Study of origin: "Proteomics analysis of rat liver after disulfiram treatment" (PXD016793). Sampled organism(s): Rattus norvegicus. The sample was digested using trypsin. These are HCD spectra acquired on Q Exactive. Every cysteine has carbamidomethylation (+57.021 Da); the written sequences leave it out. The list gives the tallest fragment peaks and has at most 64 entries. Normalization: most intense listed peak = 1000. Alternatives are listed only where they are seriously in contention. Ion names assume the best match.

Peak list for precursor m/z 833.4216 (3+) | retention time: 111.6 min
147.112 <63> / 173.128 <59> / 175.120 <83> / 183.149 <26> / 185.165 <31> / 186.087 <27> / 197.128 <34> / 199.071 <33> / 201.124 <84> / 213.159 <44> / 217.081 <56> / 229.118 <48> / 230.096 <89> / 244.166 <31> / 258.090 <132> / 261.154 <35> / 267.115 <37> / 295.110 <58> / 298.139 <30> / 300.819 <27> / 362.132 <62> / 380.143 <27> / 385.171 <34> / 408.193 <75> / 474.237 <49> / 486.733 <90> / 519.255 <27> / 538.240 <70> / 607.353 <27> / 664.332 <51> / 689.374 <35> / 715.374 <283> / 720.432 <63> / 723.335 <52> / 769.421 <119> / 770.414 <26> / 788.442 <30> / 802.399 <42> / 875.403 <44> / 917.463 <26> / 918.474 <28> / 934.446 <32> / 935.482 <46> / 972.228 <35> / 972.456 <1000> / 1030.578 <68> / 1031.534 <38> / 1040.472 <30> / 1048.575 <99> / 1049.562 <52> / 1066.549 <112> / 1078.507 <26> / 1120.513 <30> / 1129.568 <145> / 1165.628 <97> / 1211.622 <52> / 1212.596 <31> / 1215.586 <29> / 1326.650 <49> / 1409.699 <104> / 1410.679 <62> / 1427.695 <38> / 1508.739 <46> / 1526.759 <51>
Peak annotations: 175.120 -> y1, 186.087 -> AN internal, 197.128 -> VP internal, 199.071 -> DT-H2O internal, 201.124 -> a2, 217.081 -> DT internal, 229.118 -> b2, 230.096 -> PC-CO internal, 258.090 -> PC internal, 362.132 -> YDT-H2O internal, 380.143 -> YDT internal, 486.733 -> y8 2+, 519.255 -> y4, 664.332 -> b6, 715.374 -> y6, 875.403 -> y7, 918.474 -> b9-NH3, 935.482 -> b9, 972.456 -> y8, 1030.578 -> b10-H2O, 1031.534 -> b10-NH3, 1048.575 -> b10, 1211.622 -> b11, 1326.650 -> b12, 1409.699 -> b13-H2O, 1410.679 -> b13-NH3, 1427.695 -> b13, 1526.759 -> b14
Call: VEANLHGLTLYDTVPCPVTNER
P(correct): 90%
Modified residues: only the fixed ones | Formula: C108H172N30O36S | Backbone bonds with an ion: 12 of 21 | Order taken from the database: V1-E2, A3-H6, G7-T9, P17-V18, T19-E21